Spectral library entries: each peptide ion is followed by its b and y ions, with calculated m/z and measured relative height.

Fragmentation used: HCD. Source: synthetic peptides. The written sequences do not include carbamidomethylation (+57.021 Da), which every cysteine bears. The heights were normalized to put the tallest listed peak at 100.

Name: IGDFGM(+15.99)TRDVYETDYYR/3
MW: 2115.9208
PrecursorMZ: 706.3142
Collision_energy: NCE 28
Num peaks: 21
171.11 15 b2
175.12 5 y1
286.14 19 b3
338.18 2 y2
433.21 1 b4
501.25 18 y3
505.22 5 y7²⁺
554.76 2 b10²⁺
616.27 7 y4
690.31 4 y10²⁺
717.32 17 y5
740.84 7 y11²⁺
814.36 5 y12²⁺
842.87 35 y13²⁺
846.36 13 y6
916.40 38 y14²⁺
973.91 34 y15²⁺
1002.43 100 y16²⁺
1009.43 14 y7
1108.49 5 y8
1223.52 2 y9

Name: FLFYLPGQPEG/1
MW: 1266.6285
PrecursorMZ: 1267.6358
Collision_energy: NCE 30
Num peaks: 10
205.08 4 y2
261.16 37 b2
302.13 82 y3
408.23 46 b3
571.29 20 b4
584.27 100 y6
684.38 9 b5
697.35 14 y7
781.43 1 b6
966.51 4 b8

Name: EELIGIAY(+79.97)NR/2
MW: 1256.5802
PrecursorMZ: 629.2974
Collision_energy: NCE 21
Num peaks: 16
175.12 1 y1
259.09 12 b2
289.16 2 y2
372.18 31 b3
443.71 7 y7²⁺
485.26 16 b4
500.25 10 y8²⁺
532.19 14 y3
542.28 8 b5
603.23 55 y4
655.37 12 b6
716.31 13 y5
726.40 3 b7
773.33 100 y6
886.42 23 y7
999.50 6 y8

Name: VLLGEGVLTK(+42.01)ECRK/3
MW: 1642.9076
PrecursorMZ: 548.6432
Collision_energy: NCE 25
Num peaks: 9
213.16 13 b2
326.24 1 b3
566.81 4 y9²⁺
631.33 4 y10²⁺
659.84 35 y11²⁺
716.38 100 y12²⁺
772.93 13 y13²⁺
863.44 1 y6
976.52 1 y7

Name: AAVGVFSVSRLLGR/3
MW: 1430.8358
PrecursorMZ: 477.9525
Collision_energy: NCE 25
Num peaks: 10
143.08 9 b2
242.15 4 b3
299.17 3 b4
398.24 1 b5
444.27 6 y8²⁺
517.81 29 y9²⁺
567.34 13 y10²⁺
595.85 100 y11²⁺
645.39 49 y12²⁺
680.91 5 y13²⁺

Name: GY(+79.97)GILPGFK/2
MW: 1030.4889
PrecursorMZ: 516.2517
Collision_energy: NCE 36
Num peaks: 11
147.11 8 y1
294.18 13 y2
301.06 27 b2
351.20 14 y3
358.08 42 b3
448.26 100 y4
471.16 12 b4
561.34 20 y5
584.25 2 b5
674.42 2 y6
731.45 19 y7

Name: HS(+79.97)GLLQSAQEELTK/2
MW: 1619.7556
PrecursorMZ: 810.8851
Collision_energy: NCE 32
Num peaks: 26
147.11 44 y1
248.16 100 y2
305.06 54 b2
361.24 42 y3
362.09 11 b3
475.17 55 b4
490.29 56 y4
517.26 9 y9²⁺
566.25 9 b10²⁺
588.25 41 b5
619.33 38 y5
716.31 47 b6
747.39 29 y6
803.34 9 b7
818.43 24 y7
874.38 13 b8
905.46 81 y8
1002.44 15 b9
1033.52 84 y9
1131.48 15 b10
1146.60 66 y10
1259.68 10 y11
1260.53 27 b11
1316.71 51 y12
1373.61 16 b12
1483.70 8 y13

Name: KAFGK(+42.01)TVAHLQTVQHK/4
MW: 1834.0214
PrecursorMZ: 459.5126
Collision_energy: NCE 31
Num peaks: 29
147.11 34 y1
200.14 15 b2
284.17 42 y2
287.67 4 b5²⁺
306.68 4 y5²⁺
338.19 11 b6²⁺
347.21 16 b3
404.23 32 b4
412.23 19 y3
427.25 3 y7²⁺
477.94 3 y12³⁺
491.78 12 b9²⁺
495.78 53 y8²⁺
511.30 19 y4
531.30 100 y9²⁺
545.97 3 y14³⁺
548.32 12 b10²⁺
574.33 42 b5
580.83 55 y10²⁺
612.35 49 y5
631.35 89 y11²⁺
662.87 5 b12²⁺
675.38 15 b6
740.40 30 y6
744.92 18 y13²⁺
845.49 3 b8
853.49 55 y7
990.55 12 y8
1061.59 10 y9

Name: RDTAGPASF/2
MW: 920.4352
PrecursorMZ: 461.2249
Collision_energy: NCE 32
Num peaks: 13
166.09 72 y1
251.12 2 b5²⁺
253.12 44 y2
272.14 3 b2
299.65 6 b6²⁺
335.17 3 b7²⁺
373.18 2 b3
378.69 5 b8²⁺
444.22 11 b4
501.24 100 b5
598.29 6 b6
669.33 66 b7
756.36 27 b8

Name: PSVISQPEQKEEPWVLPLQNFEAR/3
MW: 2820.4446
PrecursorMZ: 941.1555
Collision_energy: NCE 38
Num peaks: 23
175.12 12 y1
185.09 34 b2
246.16 21 y2
284.16 38 b3
375.20 3 y3
397.24 11 b4
484.28 6 b5
487.76 5 y8²⁺
522.27 6 y4
612.32 9 b11²⁺
636.31 11 y5
764.37 14 y6
877.45 11 y7
966.49 1 b9
974.51 100 y8
1087.59 31 y9
1186.66 14 y10
1352.67 3 b12
1372.74 4 y11
1469.79 17 y12
1598.83 2 y13
1727.88 2 y14
1855.97 1 y15

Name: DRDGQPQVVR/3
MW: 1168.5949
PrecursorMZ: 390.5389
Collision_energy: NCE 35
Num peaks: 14
175.12 73 y1
222.60 2 b4²⁺
272.14 15 b2
274.19 37 y2
299.69 37 y5²⁺
335.15 2 b6²⁺
373.26 100 y3
387.16 16 b3
444.18 54 b4
501.31 63 y4
572.24 90 b5
598.37 58 y5
669.30 8 b6
797.35 3 b7

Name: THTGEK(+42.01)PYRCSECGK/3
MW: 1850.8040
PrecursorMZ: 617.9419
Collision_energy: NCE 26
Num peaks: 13
239.11 40 b2
340.16 5 b3
364.16 3 y3
526.23 1 b5
578.75 3 y9²⁺
663.80 7 y10²⁺
728.32 3 y11²⁺
740.27 1 y6
756.83 31 y12²⁺
807.36 100 y13²⁺
824.85 1 b13²⁺
853.36 1 b14²⁺
1156.49 2 y9